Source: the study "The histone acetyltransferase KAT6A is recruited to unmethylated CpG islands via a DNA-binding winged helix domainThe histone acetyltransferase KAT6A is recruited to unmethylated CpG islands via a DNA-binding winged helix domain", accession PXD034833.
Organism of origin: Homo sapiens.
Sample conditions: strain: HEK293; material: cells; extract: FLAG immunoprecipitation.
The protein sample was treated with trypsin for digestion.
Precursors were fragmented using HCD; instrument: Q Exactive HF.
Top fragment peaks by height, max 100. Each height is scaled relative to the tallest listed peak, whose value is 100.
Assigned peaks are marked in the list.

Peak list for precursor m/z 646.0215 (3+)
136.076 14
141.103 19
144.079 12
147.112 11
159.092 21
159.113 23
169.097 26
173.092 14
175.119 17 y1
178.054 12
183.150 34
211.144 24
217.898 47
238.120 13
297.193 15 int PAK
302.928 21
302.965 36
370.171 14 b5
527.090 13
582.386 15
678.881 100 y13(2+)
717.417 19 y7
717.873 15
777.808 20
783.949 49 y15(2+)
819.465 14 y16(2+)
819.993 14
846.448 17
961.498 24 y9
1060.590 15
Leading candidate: GGSPAPLPAKVDEATSGLIR (0.90)
Mods: none
Monoisotopic mass: 1935.0425 Da
Precursor error: +0.1 ppm
Share of listed intensity explained: 37%
Backbone bonds with an ion: 6 of 19
Protein: BRD4-interacting chromatin-remodeling complex-associated protein (BICRA, Q9NZM4)
Taxon: Homo sapiens
Neutral mass: 1935.043 Da